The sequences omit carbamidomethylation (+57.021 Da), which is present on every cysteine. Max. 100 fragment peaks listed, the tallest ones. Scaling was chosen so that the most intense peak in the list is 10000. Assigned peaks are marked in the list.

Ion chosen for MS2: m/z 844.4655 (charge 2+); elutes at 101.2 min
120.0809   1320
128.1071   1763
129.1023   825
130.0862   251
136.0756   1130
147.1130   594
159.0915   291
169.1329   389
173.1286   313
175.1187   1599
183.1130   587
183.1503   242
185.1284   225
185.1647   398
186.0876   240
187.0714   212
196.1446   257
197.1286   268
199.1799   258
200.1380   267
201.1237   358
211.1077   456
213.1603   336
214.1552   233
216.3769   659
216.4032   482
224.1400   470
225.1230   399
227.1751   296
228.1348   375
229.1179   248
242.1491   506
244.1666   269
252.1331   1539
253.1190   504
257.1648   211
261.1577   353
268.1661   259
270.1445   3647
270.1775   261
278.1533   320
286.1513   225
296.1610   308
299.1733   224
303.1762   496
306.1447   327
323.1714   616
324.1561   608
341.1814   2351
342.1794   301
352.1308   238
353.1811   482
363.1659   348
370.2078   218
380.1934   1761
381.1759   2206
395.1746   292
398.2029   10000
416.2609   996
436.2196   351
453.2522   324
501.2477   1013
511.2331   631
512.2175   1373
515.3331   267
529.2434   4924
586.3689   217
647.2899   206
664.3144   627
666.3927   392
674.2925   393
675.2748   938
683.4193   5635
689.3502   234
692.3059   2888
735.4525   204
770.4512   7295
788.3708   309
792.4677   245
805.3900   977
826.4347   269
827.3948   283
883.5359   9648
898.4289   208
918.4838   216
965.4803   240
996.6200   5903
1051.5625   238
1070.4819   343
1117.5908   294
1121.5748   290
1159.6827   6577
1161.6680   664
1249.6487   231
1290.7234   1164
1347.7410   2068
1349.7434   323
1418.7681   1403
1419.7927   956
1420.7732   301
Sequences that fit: not identified
Observed mass: 1686.916 Da

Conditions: Organism of origin: Mus musculus. The digest was prepared with trypsin. Fragmentation was done with HCD.